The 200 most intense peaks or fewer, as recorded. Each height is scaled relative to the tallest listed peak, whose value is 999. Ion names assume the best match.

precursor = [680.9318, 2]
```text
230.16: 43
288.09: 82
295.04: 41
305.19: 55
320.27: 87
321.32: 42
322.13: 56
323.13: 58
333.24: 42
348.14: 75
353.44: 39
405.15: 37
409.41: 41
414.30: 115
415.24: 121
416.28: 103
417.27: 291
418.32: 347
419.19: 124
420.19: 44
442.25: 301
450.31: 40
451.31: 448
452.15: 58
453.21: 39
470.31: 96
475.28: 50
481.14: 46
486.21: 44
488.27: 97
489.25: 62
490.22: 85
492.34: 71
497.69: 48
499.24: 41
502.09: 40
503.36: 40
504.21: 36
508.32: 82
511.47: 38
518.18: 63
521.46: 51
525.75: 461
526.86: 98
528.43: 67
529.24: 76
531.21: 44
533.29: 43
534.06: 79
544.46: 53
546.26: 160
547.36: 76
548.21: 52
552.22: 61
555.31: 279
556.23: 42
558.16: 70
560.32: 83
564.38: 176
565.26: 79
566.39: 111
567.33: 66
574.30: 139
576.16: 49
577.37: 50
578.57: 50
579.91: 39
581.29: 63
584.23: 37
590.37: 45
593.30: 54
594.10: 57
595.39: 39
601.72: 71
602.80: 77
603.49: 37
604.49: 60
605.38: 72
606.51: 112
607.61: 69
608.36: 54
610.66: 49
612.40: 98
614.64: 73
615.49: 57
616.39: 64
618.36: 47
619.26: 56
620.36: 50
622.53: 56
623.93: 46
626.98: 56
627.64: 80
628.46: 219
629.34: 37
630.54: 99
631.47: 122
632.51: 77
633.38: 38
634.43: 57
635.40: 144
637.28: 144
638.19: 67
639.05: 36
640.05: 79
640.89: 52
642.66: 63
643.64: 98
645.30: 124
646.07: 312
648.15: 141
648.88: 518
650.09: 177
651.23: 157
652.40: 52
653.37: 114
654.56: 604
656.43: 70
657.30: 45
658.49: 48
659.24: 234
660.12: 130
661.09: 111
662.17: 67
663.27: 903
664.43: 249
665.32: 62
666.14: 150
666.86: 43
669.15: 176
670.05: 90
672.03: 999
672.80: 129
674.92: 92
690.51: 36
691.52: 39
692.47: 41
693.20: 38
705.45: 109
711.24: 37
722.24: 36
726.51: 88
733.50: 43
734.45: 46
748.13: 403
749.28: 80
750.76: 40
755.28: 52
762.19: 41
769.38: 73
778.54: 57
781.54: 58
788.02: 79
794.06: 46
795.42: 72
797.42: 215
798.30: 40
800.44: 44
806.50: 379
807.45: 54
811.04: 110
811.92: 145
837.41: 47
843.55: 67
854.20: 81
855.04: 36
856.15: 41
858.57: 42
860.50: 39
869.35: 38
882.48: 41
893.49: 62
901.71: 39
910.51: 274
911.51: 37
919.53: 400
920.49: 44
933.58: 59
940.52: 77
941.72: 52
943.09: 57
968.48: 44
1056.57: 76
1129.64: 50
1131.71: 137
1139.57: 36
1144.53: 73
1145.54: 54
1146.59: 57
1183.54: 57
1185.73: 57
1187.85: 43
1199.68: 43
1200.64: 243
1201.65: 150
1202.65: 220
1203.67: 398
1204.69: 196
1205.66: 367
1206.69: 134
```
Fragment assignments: 451.31 (y1 +K(tmtpro)) | 564.38 (y2 +I) | 635.40 (y3 +A) | 806.50 (y5 +GN) | 919.53 (y6 +L) | 442.25 (b1 +(tmtpro)-H) | 555.31 (b2 +L) | 612.40 (b3 +G) | 726.51 (b4 +N) | 797.42 (b5 +A) | 910.51 (b6 +I) | 893.49 (b6-NH3) | 414.30 (a1) | 672.03 (parent-H2O²⁺) | 452.15 (y1 iso1) | 556.23 (b2 iso1) | 565.26 (y2 iso1) | 798.30 (b5 iso1) | 807.45 (y5 iso1) | 911.51 (b6 iso1) | 920.49 (y6 iso1)
Peptide call: (tmtpro)-HLGNAIK(tmtpro), 95%
PTMs: a TMTpro tag on the N-terminus and a TMTpro tag on K7; Monoisotopic mass: 1359.8484 Da; Precursor error: +0.5 ppm; Explained intensity: 20%; Bonds covered: 6 of 6; Precursor neutral mass: 1359.849 Da; Order not fixed by the main ion series: none

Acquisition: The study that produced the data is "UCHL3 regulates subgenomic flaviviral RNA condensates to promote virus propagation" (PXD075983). Biological source: Homo sapiens. Sample details: strain: HEK293; material: streptavidin pulldown of cell lysate; extract: biotinylated proteins (BASU proximity labelling, streptavidin enrichment); mixed conditions: ZIKV sfRNA-BoxB or control RNA motif, Zika virus or mock infection. Digest: trypsin. Spectra were acquired by CID fragmentation; the instrument was Q Exactive HF. Fragments were measured at unit resolution, so match them within 0.5 m/z.